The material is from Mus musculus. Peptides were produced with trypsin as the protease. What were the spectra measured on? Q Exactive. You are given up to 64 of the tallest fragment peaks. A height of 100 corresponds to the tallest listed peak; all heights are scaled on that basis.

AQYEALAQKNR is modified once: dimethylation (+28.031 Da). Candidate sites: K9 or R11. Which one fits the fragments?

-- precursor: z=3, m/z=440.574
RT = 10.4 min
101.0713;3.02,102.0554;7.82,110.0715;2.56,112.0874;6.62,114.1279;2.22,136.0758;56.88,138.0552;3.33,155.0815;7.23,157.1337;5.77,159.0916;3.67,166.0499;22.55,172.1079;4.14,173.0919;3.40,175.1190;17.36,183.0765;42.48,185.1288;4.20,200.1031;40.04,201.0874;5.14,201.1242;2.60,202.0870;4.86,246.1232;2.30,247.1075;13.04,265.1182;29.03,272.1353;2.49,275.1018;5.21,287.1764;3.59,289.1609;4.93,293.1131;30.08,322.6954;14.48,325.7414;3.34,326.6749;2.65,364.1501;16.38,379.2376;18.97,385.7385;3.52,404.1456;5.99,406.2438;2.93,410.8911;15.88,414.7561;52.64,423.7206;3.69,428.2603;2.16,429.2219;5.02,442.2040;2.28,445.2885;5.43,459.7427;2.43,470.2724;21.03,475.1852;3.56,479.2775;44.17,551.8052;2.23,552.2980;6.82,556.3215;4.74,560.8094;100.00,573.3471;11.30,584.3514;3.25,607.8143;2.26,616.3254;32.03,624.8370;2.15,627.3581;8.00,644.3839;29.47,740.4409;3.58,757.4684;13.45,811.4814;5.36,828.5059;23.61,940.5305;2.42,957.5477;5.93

y1 at 175.1190 and y2 at 289.1609 can be matched with the modification on K9, but not with it on R11. The modification lies on K9, hence AQYEALAQK[Dimethyl]NR.

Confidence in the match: 90%
Assignments: imm Q = 101.0713, imm E = 102.0554, imm R-NH3 = 112.0874, imm Y = 136.0758, int(AL-CO) = 157.1337, a2 = 172.1079, int(EA-CO) = 173.0919, y1 = 175.1190, b2-NH3 = 183.0765, int(AL) = 185.1288, b2 = 200.1031, int(EA) = 201.0874, int(YE-CO) = 265.1182, y2-NH3 = 272.1353, int(YE-H2O) = 275.1018, y4++ = 287.1764, y2 = 289.1609, int(YE) = 293.1131, y5++ = 322.6954, int(YEA) = 364.1501, y6++ = 379.2376, y7-NH3++ = 406.2438, y7++ = 414.7561, y3-NH3 = 428.2603, y3 = 445.2885, y8-H2O++ = 470.2724, b4-NH3 = 475.1852, y8++ = 479.2775, y9-H2O++ = 551.8052, y9-NH3++ = 552.2980, y4-NH3 = 556.3215, y9++ = 560.8094, y4 = 573.3471, y10-NH3++ = 616.3254, y10++ = 624.8370, y5-NH3 = 627.3581, y5 = 644.3839, y6-NH3 = 740.4409, y6 = 757.4684, y7-NH3 = 811.4814, y7 = 828.5059, y8 = 957.5477